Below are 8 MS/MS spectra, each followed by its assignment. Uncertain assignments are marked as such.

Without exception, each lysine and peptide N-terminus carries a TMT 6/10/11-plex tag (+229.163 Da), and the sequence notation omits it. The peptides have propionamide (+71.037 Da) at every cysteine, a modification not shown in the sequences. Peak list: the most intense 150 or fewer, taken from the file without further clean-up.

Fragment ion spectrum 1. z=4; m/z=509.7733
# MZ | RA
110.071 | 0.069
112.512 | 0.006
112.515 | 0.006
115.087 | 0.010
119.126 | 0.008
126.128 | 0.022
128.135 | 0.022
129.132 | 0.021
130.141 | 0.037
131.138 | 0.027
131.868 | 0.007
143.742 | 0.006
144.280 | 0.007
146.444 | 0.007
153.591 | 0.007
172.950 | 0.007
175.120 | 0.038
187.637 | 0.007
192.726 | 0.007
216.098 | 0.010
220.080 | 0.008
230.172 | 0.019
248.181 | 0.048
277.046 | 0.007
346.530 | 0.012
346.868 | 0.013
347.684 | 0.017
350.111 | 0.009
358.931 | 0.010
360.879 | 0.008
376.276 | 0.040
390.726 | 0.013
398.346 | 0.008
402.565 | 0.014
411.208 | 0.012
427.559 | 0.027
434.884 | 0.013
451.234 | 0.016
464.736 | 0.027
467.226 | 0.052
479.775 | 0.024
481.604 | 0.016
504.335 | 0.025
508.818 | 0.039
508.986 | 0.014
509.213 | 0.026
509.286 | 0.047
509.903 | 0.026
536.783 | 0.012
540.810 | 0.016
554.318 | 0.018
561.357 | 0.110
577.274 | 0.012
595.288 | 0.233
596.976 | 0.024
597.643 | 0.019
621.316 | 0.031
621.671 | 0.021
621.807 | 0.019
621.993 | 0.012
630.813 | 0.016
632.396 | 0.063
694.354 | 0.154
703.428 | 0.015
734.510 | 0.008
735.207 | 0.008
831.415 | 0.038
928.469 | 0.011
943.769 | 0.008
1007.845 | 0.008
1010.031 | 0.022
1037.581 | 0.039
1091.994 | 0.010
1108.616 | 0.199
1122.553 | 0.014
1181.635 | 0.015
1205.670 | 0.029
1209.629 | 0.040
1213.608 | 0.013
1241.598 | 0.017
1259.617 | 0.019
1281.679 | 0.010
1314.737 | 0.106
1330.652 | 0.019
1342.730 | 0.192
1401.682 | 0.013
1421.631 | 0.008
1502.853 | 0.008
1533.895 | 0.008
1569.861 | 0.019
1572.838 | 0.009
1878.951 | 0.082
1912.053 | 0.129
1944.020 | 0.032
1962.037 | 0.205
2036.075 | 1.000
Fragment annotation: -
Possible peptides: no reliable match
Measured neutral mass: 2035.064 Da

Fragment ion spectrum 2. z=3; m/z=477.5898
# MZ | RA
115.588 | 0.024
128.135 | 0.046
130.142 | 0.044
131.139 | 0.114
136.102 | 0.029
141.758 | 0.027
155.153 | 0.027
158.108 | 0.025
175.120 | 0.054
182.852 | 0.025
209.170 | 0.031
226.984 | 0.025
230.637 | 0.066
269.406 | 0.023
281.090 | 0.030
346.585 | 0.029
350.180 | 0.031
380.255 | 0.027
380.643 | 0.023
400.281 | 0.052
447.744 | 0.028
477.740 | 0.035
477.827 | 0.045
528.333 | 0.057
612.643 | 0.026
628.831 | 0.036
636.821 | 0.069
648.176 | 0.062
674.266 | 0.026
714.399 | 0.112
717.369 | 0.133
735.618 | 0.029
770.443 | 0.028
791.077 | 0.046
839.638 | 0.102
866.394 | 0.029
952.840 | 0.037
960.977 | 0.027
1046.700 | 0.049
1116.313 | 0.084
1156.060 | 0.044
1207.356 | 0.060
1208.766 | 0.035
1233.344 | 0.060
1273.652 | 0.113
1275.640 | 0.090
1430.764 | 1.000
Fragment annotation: 175.120: y1, 230.637: y3^2, 717.369: y5, 400.281: b2, 528.333: b3, 714.399: b5, 628.831: b9^2, 350.180: y5-H2O^2, 1430.764: precursor, 128.135: tag reporter, 130.142: tag reporter, 131.139: tag reporter
Possible peptides:
1. AVQADQERER, toss-up
Measured neutral mass: 1429.748 Da

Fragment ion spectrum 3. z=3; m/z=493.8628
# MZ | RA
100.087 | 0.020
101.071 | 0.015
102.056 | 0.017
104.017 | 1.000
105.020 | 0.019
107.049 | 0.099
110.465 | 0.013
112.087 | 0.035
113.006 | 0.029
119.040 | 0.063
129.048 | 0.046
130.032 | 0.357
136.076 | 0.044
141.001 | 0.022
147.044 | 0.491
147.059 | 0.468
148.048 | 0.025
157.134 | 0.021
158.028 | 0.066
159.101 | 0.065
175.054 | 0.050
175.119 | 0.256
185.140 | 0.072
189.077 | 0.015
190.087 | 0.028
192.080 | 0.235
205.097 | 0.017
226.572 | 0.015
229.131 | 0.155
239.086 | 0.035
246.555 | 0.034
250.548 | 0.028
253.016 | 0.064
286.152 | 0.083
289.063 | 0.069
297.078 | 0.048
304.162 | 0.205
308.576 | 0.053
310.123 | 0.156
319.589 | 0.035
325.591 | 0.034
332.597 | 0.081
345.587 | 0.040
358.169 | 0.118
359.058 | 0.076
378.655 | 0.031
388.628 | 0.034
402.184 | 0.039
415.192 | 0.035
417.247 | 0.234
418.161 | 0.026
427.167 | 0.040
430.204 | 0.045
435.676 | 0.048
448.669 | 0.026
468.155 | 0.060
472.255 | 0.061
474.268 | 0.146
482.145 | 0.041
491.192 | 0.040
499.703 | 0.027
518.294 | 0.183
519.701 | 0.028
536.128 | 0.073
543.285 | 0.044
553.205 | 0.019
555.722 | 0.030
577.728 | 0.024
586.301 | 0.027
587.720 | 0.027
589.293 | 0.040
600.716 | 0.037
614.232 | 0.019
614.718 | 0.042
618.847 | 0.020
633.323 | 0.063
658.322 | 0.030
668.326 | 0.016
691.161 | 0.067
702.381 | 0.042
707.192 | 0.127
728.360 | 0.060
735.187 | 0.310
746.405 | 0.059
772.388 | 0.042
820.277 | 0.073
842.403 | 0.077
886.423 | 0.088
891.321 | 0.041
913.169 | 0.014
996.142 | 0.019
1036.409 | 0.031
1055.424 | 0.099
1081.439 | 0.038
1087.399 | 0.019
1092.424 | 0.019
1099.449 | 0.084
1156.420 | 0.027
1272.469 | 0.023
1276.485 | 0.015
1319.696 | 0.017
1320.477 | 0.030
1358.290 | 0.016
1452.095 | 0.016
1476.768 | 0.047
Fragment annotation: -
Possible peptides: no reliable match
Measured neutral mass: 1478.567 Da

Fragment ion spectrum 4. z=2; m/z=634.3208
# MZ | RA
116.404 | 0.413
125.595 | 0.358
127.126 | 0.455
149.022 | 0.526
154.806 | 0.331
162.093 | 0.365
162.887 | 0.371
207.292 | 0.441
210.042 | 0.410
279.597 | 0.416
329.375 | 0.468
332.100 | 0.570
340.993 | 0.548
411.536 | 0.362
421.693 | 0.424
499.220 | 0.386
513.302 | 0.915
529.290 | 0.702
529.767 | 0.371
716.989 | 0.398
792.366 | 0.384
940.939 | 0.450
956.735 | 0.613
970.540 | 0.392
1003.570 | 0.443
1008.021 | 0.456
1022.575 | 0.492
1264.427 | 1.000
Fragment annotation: -
Possible peptides: unidentified
Measured neutral mass: 1266.627 Da

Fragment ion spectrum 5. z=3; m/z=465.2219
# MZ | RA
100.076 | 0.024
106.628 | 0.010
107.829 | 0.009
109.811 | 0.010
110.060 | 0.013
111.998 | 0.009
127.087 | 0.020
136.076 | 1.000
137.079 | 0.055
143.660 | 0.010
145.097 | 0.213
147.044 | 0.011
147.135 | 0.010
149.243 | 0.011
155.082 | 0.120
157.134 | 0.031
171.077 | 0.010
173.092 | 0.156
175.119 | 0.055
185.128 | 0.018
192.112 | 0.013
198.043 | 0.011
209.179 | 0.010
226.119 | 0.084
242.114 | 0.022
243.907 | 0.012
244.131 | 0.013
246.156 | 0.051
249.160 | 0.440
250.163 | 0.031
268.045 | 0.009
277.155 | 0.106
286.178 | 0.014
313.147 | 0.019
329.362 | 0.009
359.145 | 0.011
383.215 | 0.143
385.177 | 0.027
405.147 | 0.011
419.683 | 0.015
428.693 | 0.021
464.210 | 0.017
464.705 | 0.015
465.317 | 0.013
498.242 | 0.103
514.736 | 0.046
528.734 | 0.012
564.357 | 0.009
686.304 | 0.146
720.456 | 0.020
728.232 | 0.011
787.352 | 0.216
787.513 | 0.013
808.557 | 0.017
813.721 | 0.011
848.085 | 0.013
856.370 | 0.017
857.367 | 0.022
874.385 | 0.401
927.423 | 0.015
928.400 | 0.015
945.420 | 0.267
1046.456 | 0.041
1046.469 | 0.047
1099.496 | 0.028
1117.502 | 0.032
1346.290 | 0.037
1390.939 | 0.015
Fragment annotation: -
Possible peptides: none found
Measured neutral mass: 1392.644 Da

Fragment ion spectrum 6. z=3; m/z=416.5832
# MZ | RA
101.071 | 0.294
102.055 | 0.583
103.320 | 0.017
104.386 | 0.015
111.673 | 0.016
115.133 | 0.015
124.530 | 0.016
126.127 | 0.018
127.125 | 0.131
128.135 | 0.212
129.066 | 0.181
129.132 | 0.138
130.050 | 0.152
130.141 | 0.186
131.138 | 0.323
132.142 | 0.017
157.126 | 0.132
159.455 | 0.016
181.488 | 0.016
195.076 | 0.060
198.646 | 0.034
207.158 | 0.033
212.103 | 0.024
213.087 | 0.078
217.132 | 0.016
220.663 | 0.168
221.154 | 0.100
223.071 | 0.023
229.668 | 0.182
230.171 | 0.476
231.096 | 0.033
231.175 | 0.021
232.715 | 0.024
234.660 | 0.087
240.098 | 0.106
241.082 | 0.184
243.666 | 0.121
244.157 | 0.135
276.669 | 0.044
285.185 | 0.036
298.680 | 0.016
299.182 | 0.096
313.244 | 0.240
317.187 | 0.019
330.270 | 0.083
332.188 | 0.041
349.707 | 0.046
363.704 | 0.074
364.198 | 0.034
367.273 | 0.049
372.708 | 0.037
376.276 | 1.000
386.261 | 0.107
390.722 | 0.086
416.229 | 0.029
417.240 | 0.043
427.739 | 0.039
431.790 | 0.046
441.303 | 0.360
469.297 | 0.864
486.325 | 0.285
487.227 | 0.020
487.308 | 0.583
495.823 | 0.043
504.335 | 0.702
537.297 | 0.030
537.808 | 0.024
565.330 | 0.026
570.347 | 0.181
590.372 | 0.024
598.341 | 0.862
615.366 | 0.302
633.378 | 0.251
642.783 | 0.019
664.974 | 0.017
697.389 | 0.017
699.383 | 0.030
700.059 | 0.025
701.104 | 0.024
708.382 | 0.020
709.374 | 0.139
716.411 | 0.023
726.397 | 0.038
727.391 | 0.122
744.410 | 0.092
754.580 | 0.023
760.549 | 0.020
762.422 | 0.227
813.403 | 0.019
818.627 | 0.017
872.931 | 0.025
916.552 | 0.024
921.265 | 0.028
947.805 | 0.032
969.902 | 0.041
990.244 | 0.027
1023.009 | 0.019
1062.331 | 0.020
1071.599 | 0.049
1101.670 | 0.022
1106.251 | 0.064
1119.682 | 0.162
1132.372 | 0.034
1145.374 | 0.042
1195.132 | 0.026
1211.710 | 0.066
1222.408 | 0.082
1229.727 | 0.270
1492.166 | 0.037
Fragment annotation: 376.276: y1, 504.335: y2, 633.378: y3, 487.308: b3, 615.366: b4, 744.410: b5, 486.325: y2-H2O, 244.157: y2-NH3^2, 372.708: y4-NH3^2, 469.297: b3-H2O, 598.341: b4-NH3, 726.397: b5-H2O, 727.391: b5-NH3, 716.411: a5, 101.071: imm(Q), 102.055: imm(E), 230.171: whole tag, 126.127: tag reporter, 127.125: tag reporter, 128.135: tag reporter, 129.132: tag reporter, 130.141: tag reporter, 131.138: tag reporter, 132.142: tag reporter M+1, 231.175: whole tag M+1
Possible peptides:
1. VSAQEQK, toss-up
Measured neutral mass: 1246.728 Da

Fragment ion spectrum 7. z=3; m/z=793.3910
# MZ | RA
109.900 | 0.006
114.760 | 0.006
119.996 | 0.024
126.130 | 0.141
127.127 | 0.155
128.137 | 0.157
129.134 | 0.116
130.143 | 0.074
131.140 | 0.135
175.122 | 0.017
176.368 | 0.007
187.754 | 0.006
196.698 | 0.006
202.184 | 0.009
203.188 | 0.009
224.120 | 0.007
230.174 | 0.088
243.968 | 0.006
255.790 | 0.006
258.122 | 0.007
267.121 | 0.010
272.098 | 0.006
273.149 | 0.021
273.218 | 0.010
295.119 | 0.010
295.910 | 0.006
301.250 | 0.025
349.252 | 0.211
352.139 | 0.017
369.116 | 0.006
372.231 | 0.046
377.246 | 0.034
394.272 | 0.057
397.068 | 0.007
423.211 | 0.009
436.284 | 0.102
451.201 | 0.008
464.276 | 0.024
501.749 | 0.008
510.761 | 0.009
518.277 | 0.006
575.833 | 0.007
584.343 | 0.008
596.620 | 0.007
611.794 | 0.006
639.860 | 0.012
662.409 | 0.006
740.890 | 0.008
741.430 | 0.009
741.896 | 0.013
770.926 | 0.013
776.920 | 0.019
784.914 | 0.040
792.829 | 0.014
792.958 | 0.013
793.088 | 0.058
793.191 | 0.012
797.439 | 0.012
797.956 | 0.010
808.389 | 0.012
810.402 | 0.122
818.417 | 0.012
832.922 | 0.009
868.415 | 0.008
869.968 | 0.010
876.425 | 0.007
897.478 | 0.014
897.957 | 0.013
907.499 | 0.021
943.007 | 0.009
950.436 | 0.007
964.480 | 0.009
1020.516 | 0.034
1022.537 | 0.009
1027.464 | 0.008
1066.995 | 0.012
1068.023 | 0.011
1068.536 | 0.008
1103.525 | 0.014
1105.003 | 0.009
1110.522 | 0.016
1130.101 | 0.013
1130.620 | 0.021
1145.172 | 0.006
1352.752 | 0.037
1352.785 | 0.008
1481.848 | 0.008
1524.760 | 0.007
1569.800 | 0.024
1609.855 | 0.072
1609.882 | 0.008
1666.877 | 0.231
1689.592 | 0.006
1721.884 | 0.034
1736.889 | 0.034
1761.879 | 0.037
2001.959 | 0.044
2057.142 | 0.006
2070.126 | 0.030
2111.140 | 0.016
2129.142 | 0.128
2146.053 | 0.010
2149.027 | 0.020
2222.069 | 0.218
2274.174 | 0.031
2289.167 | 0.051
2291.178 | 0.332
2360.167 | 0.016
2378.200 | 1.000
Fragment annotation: -
Possible peptides: unassigned
Measured neutral mass: 2377.151 Da

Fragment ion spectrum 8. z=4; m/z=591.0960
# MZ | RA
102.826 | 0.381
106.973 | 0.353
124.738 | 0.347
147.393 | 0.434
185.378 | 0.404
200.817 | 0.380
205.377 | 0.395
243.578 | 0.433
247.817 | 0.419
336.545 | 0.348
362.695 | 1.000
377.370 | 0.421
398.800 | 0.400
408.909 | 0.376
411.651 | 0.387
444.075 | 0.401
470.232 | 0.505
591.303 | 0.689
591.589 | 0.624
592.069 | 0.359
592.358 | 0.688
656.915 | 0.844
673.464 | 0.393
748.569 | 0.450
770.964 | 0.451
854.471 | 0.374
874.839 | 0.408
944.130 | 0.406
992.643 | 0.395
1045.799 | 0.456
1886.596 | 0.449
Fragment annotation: -
Possible peptides: unassigned
Measured neutral mass: 2360.355 Da

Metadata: Taxon: Mus musculus. The protease used was trypsin. Mass spectrometer used: LTQ Orbitrap Velos. Multiply charged fragments may be listed at their singly charged m/z, since the data were charge-deconvoluted.